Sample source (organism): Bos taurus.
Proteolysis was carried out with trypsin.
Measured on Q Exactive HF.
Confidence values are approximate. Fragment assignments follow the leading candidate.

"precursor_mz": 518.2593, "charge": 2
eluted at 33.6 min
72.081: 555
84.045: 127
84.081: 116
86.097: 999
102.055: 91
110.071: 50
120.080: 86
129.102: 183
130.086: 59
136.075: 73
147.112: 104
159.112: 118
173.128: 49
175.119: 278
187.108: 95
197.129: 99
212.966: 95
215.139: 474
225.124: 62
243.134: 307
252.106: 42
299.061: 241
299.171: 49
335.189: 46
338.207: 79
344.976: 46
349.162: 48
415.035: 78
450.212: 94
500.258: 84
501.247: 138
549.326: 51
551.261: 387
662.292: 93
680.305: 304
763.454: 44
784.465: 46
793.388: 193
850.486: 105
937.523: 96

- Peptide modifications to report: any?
  Yes. Mods: propionamide on C7.

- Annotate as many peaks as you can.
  {"y1 +R": 175.119, "y2 +C(+71.04)": 349.162, "y3 +T": 450.212, "y4 +T": 551.261, "y5 +E": 680.305, "y6 +L": 793.388, "b2 +EL": 243.134, "y5-H2O": 662.292, "b2-H2O": 225.124, "b3-H2O": 338.207, "a1": 102.055, "a2": 215.139, "imm E-H2O": 84.045, "imm L/I": 86.097}

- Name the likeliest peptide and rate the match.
  ELLETTC(+71.04)R
Chance of being right: 99%

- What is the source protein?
  Acetyl-coenzyme A synthetase (ACSS1, A4FUC5), residues 131 to 138 (not unique: other genes encoding it, 1).